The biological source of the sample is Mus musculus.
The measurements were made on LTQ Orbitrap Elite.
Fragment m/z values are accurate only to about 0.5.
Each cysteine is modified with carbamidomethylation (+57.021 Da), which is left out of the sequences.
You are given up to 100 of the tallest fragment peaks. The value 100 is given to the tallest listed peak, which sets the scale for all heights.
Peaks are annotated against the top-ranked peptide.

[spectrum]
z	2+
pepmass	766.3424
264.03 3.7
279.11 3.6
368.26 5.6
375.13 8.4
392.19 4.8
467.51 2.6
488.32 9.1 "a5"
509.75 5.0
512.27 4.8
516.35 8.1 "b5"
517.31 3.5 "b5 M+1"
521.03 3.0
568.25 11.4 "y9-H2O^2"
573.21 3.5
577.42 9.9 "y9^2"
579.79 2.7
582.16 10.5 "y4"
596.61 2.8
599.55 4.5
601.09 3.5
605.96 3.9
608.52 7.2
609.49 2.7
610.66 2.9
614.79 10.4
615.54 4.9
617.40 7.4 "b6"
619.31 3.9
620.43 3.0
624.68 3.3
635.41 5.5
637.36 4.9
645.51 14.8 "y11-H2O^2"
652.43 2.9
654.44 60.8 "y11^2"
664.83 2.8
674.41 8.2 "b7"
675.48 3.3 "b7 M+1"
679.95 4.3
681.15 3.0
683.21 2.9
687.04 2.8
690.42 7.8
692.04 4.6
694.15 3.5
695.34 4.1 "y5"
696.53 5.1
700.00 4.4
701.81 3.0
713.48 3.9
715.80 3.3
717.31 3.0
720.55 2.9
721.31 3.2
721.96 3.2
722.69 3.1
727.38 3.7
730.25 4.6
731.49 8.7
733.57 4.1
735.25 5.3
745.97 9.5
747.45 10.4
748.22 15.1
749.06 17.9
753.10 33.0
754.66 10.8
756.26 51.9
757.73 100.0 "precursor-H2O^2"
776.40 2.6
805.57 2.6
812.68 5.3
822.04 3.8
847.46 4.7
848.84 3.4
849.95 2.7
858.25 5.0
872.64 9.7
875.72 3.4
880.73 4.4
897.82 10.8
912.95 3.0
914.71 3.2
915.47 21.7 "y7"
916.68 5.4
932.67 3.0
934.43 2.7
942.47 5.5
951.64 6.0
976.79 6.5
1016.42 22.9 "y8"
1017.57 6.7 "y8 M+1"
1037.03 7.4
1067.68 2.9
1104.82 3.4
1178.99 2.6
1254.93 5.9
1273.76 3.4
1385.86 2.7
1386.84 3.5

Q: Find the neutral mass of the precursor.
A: 1530.670 Da = 2 × (m/z − 1.00728).

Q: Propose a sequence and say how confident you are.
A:
  [Dehydrated]-ELPGHTGYLSCCR, probability 99%

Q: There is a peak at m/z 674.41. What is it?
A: The ion observed at m/z 674.41 is b7. It represents the first 7 residues (ELPGHTG), charge 1+.

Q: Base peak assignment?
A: What appears at m/z 757.73 is precursor-H2O^2, namely the whole peptide after loss of water.

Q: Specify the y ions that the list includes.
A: y4, y5, y7, y8, y9 and y11.